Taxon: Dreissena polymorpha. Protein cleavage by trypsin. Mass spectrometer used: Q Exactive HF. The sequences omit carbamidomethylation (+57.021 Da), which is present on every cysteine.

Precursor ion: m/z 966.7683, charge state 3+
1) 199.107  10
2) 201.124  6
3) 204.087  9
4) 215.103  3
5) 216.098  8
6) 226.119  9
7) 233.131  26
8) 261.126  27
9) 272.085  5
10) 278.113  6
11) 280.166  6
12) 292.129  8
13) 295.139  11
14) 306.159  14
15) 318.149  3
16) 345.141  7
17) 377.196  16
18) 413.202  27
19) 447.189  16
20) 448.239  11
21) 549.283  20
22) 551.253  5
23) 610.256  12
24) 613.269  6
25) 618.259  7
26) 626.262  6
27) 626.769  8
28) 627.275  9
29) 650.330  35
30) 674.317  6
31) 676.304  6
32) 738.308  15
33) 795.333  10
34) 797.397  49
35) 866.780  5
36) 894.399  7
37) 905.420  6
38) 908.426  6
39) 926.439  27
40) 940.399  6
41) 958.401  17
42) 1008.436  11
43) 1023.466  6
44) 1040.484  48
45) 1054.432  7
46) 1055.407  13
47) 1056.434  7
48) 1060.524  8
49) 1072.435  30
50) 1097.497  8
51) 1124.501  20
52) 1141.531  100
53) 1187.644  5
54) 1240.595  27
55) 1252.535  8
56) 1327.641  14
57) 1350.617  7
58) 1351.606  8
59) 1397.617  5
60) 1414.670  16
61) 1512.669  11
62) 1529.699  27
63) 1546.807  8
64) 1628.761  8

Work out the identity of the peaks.
306.16 (y2); 377.20 (y3); 448.24 (y4); 549.28 (y5); 650.33 (y6); 797.40 (y7); 926.44 (y8); 1040.48 (y9); 1141.53 (y10); 1240.60 (y11); 1327.64 (y12); 1414.67 (y13); 1529.70 (y14); 1628.76 (y15); 261.13 (b2); 318.15 (b3); 447.19 (b4); 610.26 (b5); 738.31 (b6); 795.33 (b7); 958.40 (b8); 1072.44 (b9); 908.43 (y8-H2O); 1023.47 (y9-NH3); 1124.50 (y10-NH3); 1397.62 (y13-NH3); 1512.67 (y14-NH3); 905.42 (y17-NH3^2+); 674.32 (b6-CH4SO); 894.40 (b8-CH4SO); 940.40 (b8-H2O); 1008.44 (b9-CH4SO); 1054.43 (b9-H2O); 1055.41 (b9-NH3); 1252.54 (b11-H2O); 1351.61 (b12-H2O); 233.13 (a2); 199.11 (int(PT)); 201.12 (int(TV)); 215.10 (int(VD)); 216.10 (int(TN)); 278.11 (int(YN)); 292.13 (int(YQ)); 345.14 (int(TNE)); 413.20 (int(PTVD))

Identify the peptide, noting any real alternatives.
M[Oxidation]LGEYQGYNPTVDSSVTNEFTTAAMR
Assignment confidence: 99%
Next best: none in contention

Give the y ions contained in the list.
y2, y3, y4, y5, y6, y7, y8, y9, y10, y11, y12, y13, y14 and y15.